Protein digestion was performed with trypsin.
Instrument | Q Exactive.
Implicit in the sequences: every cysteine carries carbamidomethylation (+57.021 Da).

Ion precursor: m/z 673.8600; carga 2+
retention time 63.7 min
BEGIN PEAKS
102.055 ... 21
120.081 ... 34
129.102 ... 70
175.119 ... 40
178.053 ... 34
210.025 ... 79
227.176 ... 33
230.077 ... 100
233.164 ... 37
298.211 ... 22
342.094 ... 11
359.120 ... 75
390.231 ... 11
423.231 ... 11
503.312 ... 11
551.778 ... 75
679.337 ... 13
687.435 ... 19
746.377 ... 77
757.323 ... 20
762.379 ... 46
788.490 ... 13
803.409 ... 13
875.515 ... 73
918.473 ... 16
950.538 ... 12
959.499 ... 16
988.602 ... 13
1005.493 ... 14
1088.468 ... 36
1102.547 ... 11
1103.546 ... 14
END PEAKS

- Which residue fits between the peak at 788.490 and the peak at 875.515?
  Peak-to-peak difference 87.025; matches serine (S), residue mass 87.032.

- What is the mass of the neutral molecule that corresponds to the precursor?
  That works out to 1345.705 Da: (m/z − 1.00728) × 2.

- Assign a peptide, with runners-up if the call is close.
    NDELSTAILKDK (almost certain, 99%)

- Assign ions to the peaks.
  230.077 [b2]; 359.120 [b3]; 875.515 [y8]; 129.102 [y1-H2O]; 298.211 [internal AIL]; 102.055 [immonium E]; 687.435 [y6]; 788.490 [y7]; 988.602 [y9]; 342.094 [b3-NH3]; 503.312 [y4]; 390.231 [y3]